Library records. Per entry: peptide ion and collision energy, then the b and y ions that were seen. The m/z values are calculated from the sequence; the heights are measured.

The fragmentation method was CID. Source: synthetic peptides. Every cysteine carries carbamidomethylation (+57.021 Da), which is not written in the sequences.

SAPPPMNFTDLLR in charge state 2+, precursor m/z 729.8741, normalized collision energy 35
256.129 1 b3+
288.203 1 y2+
353.182 1 b4+
401.287 1 y3+
450.235 1 b5+
505.260 1 y8++
516.314 1 y4+
553.787 1 y9++
581.275 1 b6+
602.313 1 y10++
617.362 1 y5+
650.840 100 y11++
686.358 1 y12++
695.318 1 b7+
764.430 1 y6+
842.387 1 b8+
878.473 1 y7+
943.434 1 b9+
1009.514 1 y8+
1058.461 1 b10+
1106.566 1 y9+
1171.545 1 b11+
1203.619 2 y10+
1284.629 1 b12+
1300.672 1 y11+

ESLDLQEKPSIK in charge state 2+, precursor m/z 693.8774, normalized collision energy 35
217.082 2 b2+
260.197 5 y2+
330.166 2 b3+
347.229 6 y3+
351.213 1 y6++
415.243 1 y7++
444.282 100 y4+
445.193 32 b4+
471.785 42 y8++
472.240 19 b8++
520.767 3 b9++
529.298 25 y9++
558.277 7 b5+
564.283 2 b10++
572.377 67 y5+
585.840 37 y10++
620.825 7 b11++
629.356 33 y11++
701.419 33 y6+
815.378 22 b7+
829.478 57 y7+
942.562 51 y8+
943.473 34 b8+
1040.526 7 b9+
1057.589 28 y9+
1127.558 3 b10+
1170.673 5 y10+
1240.642 14 b11+
1257.705 1 y11+

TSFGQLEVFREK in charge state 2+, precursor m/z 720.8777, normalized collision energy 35
276.155 5 y2+
336.155 2 b3+
393.177 3 b4+
404.222 2 y6++
432.257 26 y3+
460.764 7 y7++
521.235 9 b5+
524.793 6 y8++
553.304 25 y9++
579.325 66 y4+
583.304 5 b10++
634.320 9 b6+
647.825 3 b11++
678.393 76 y5+
763.362 6 b7+
807.436 100 y6+
862.430 6 b8+
920.520 83 y7+
1009.499 4 b9+
1048.579 15 y8+
1105.600 40 y9+
1165.600 15 b10+
1252.668 10 y10+
1294.643 16 b11+
1339.700 1 y11+

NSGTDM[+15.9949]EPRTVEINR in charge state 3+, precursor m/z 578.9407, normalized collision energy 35
175.119 1 y1+
202.082 7 b2+
259.104 1 b3+
266.148 1 y4++
289.162 1 y2+
360.151 2 b4+
366.206 1 y6++
402.246 2 y3+
444.257 1 y7++
475.178 2 b5+
492.783 30 y8++
531.289 6 y4+
553.233 3 b10++
557.304 18 y9++
602.767 1 b11++
622.214 1 b6+
630.357 1 y5+
630.822 16 y10++
667.288 1 b12++
688.335 23 y11++
723.830 1 b13++
731.405 1 y6+
738.859 23 y12++
751.256 2 b7+
767.370 100 y13++
780.852 1 b14++
810.886 7 y14++
848.309 1 b8+
887.506 1 y7+
984.559 1 y8+
1004.410 1 b9+
1113.601 1 y9+
1204.526 1 b11+
1333.569 1 b12+

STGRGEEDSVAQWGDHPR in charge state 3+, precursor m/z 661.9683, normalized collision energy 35
189.087 1 b2+
205.119 4 y3++
230.119 1 b5++
246.108 2 b3+
262.632 2 y4++
272.172 33 y2+
291.143 1 y5++
359.162 3 b7++
384.183 15 y6++
402.210 5 b4+
409.231 37 y3+
416.675 5 b8++
448.212 7 y7++
459.231 3 b5+
460.191 10 b9++
483.731 34 y8++
509.725 10 b10++
524.258 16 y4+
533.265 14 y9++
545.244 10 b11++
576.781 65 y10++
581.279 93 y5+
588.274 10 b6+
609.273 15 b12++
634.294 21 y11++
698.816 3 y12++
702.313 14 b13++
717.316 9 b7+
730.824 4 b14++
763.337 2 y13++
767.358 100 y6+
788.337 8 b15++
791.848 12 y14++
832.343 30 b8+
856.867 57 b16++
869.898 6 y15++
895.417 40 y7+
905.393 8 b17++
919.375 27 b9+
966.454 36 y8+
1018.444 40 b10+
1065.522 1 y9+
1089.481 28 b11+
1152.554 1 y10+
1217.539 27 b12+
1267.581 1 y11+
1403.619 3 b13+
1575.667 4 b15+

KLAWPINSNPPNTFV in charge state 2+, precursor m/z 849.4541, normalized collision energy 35
242.186 1 b2+
265.155 1 y2+
313.223 3 b3+
366.202 1 y3+
412.245 1 b7++
480.245 1 y4+
499.303 47 b4+
561.309 1 b10++
577.298 6 y5+
596.355 1 b5+
666.857 2 b12++
674.351 100 y6+
709.440 19 b6+
717.380 22 b13++
788.394 9 y7+
790.915 42 b14++
823.482 11 b7+
875.426 4 y8+
910.515 7 b8+
989.469 12 y9+
1024.557 83 b9+
1102.553 1 y10+
1121.610 6 b10+
1199.605 56 y11+
1218.663 1 b11+
1332.706 3 b12+
1385.685 8 y12+
1433.754 2 b13+
1456.722 2 y13+
1569.806 1 y14+
1580.822 1 b14+

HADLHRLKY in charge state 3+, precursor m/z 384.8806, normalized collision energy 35
182.081 16 y1+
209.103 9 b2+
212.134 1 y3++
219.111 1 b4++
287.640 2 b5++
290.184 1 y4++
310.176 3 y2+
324.130 68 b3+
358.714 9 y5++
365.691 11 b6++
415.256 100 y6++
422.233 6 b7++
423.260 2 y3+
437.214 6 b4+
472.769 9 y7++
486.280 69 b8++
508.288 24 y8++
574.273 1 b5+
579.361 5 y4+
716.420 2 y5+
730.374 1 b6+
843.458 1 b7+

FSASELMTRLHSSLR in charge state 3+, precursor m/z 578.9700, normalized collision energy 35
175.119 1 y1+
188.121 1 y3++
231.637 1 y4++
235.108 5 b2+
288.203 5 y2+
300.167 1 y5++
306.145 1 b3+
375.235 2 y3+
393.177 1 b4+
434.759 3 y7++
462.267 7 y4+
485.283 8 y8++
512.250 3 b9++
522.219 2 b5+
550.803 13 y9++
568.792 3 b10++
599.326 4 y5+
607.345 21 y10++
635.304 1 b6+
637.322 5 b11++
671.867 19 y11++
680.838 1 b12++
712.410 2 y6+
715.383 43 y12++
724.354 1 b13++
750.901 100 y13++
766.344 1 b7+
780.896 1 b14++
794.417 45 y14++
867.392 1 b8+
868.511 1 y7+
969.559 1 y8+
1023.493 1 b9+
1100.599 1 y9+
1136.577 1 b10+